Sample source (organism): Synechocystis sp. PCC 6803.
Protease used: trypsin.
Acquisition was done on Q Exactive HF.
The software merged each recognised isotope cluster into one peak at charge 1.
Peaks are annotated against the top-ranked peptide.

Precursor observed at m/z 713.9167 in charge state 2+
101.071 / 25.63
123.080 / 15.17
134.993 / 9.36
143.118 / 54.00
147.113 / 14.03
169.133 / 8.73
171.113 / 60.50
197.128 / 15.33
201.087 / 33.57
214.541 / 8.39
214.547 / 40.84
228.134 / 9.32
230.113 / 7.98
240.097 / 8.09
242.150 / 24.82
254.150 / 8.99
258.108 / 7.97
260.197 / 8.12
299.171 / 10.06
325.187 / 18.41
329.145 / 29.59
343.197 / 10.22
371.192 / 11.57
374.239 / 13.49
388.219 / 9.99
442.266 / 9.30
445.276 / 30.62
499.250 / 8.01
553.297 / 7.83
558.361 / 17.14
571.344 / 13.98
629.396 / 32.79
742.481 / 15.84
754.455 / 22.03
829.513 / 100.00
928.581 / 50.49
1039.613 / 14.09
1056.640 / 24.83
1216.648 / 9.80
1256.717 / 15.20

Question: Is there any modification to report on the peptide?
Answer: No, none to report.

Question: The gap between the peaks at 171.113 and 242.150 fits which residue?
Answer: A residue mass of 71.037, that of alanine (A), matches the observed gap of 71.037.

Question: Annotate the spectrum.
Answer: {"101.07": "Imm-Q", "143.12": "a2", "147.11": "y1", "171.11": "b2", "201.09": "int. AE", "228.13": "int. QV", "230.11": "int. EQ-CO", "240.10": "int. EQ-H2O", "242.15": "b3", "258.11": "int. EQ", "260.20": "y2", "299.17": "int. IAN", "329.15": "int. AEQ", "343.20": "a4", "371.19": "b4", "374.24": "y3", "445.28": "y4", "499.25": "b5", "558.36": "y5", "629.40": "y6", "742.48": "y7", "829.51": "y8", "928.58": "y9", "1039.61": "y10-NH3", "1056.64": "y10", "1256.72": "y12"}

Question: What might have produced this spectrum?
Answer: AVAEQVSLAIANIK - 99%

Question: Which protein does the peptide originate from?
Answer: Sll1687 protein (sll1687, P73713), residues 779 to 792.

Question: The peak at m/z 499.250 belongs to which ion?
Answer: The peak at m/z 499.250 comes from b5, that is, the first 5 residues (AVAEQ), charge 1+.

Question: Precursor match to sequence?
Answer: The calculated m/z comes out at 713.9168, for an error of -0.2 ppm.

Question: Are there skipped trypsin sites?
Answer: None were missed.